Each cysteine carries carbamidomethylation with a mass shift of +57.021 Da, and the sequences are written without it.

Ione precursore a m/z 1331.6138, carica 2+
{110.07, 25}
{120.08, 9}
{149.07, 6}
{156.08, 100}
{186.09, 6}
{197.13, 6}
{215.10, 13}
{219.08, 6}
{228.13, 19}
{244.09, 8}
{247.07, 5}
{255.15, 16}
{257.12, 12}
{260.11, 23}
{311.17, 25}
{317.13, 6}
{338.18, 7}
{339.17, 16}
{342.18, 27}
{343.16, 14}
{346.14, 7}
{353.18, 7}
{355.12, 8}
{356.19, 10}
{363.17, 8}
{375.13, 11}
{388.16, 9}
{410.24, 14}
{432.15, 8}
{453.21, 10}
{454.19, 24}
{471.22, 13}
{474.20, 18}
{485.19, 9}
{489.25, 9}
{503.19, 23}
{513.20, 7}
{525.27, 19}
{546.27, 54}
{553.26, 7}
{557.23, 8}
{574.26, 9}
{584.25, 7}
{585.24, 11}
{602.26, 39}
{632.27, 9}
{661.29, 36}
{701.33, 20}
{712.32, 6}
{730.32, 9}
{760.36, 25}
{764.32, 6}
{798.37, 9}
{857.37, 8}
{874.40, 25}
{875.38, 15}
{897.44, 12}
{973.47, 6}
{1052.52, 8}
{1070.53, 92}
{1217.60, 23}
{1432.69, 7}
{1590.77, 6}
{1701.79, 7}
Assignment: VDMQGAVQDQGTTNFPVNVDGFSVH
Confidence: 99%
Mods: none
Error: +0.0 ppm
Cleavages seen: 18 of 24
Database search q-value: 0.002
Precursor neutral mass: 2661.213 Da
Peptide ends: one end was not made by the enzyme
Order not shown by the fragments: V1-D2, G5-A6, Q8-Q10, G11-T12, T13-N14
Ion assignments: 156.08 y1; 1070.53 y10; 546.27 y5; 602.26 b6; 661.29 y6; 342.18 y3; 110.07 immonium H; 311.17 internal PVN; 874.40 y8; 760.36 y7; 1217.60 y11; 260.11 internal MQ; 701.33 b7; 228.13 internal VQ; 525.27 internal PVNVD; 474.20 b4; 255.15 y2; 410.24 internal PVNV; 343.16 internal VQD; 471.22 internal VQDQ; 215.10 b2; 257.12 internal QGA; 585.24 b6-17; 375.13 internal DMQ; 356.19 internal QGAV; 489.25 y4; 388.16 internal MQGA; 120.08 immonium F; 574.26 a6; 244.09 internal QD; 1052.52 y10-18; 363.17 internal TNF; 432.15 internal DMQG; 1432.69 y13; 584.25 b6-18; 346.14 b3; 1701.79 y16-17; 186.09 internal QG; 317.13 internal MQG; 219.08 internal DM-28; 1590.77 y15; 197.13 internal PV; 973.47 y9; 247.07 internal DM

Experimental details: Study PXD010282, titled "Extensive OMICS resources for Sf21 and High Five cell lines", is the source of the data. Species in the dataset: Spodoptera frugiperda and Trichoplusia ni. Sample details: strain: Sf21; material: cells; extract: tryptic peptides, high pH reversed-phase prefractionated; method: MaxQuant Andromeda peak list, HCD FTMS. Proteins were proteolysed with trypsin. Fragment m/z values are singly charged equivalents where a charge could be assigned, and as recorded otherwise.